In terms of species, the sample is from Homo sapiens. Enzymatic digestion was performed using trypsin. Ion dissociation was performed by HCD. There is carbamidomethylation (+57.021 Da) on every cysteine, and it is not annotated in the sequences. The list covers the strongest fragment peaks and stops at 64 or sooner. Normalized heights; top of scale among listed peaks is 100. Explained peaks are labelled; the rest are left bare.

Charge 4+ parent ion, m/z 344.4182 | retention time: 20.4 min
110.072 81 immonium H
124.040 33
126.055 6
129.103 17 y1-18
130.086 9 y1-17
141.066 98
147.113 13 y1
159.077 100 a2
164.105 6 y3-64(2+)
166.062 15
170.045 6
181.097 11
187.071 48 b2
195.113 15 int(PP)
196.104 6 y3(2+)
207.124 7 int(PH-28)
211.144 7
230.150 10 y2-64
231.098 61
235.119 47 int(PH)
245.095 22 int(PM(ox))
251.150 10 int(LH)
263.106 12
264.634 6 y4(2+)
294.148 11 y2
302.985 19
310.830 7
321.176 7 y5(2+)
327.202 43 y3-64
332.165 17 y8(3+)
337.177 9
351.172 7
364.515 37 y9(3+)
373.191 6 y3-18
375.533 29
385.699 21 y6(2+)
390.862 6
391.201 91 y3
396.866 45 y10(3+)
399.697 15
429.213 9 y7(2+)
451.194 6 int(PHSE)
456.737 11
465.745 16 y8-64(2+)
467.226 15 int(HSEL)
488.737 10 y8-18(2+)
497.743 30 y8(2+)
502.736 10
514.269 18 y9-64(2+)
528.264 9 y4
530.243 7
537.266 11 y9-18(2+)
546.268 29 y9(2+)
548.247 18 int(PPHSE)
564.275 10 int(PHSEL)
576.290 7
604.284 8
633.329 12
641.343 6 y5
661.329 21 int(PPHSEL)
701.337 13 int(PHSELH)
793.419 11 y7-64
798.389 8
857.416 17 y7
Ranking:
#1 GEPPHSELHPM(ox)K - 99%
Calculated mass: 1373.6398 Da; Mass error: +2.8 ppm; Explained intensity: 70%; Backbone bonds with an ion: 10 of 11